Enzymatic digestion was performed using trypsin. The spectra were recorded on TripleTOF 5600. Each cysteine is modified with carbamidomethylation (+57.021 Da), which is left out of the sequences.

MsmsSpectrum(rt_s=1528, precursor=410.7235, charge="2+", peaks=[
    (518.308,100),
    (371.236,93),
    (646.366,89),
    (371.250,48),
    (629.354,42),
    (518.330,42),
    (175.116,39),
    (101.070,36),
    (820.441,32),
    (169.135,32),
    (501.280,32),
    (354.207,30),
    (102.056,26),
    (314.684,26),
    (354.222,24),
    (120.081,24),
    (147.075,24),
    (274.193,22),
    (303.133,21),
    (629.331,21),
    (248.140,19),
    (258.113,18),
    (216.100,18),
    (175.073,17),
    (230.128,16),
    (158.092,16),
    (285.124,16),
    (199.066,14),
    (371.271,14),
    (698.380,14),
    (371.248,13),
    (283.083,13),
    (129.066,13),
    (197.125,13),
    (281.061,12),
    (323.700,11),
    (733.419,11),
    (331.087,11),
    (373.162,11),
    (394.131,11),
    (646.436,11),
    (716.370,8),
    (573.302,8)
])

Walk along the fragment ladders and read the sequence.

In neutral form, the 2+ precursor at m/z 410.7235 has a mass of 819.432 Da.

Stepping through the y ions from the C-terminus, beginning from water plus a proton (19.018):
y1 175.116: +156.098 = R
y3 371.236: +196.120 = possibly P + V
y4 518.308: +147.072 = F
y5 646.366: +128.058 = Q
From the end of the y ladder to the whole peptide (MH+): 174.07 = possibly S + S

The b ions, taken from the N-terminus, build up from a proton (1.007):
b2 175.073: +174.066 = possibly S + S
b3 303.133: +128.060 = Q

Sequence with mass gaps: {174.066}QF{196.120}R.

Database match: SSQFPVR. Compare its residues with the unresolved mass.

The gap of 174.066 is SS, calculated 174.064.
The gap of 196.120 is PV, calculated 196.121.
Its calculated mass is 819.424 Da, and the precursor gives 819.432.

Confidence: 90%
What each peak is:
101.070  Imm-Q
120.081  Imm-F
147.075  a2
158.092  y1-NH3
175.073  b2
175.116  y1
216.100  internal SQ
285.124  b3-H2O
303.133  b3
354.207  y3-NH3
371.236  y3
501.280  y4-NH3
518.308  y4
629.331  y5-NH3
646.366  y5
716.370  y6-NH3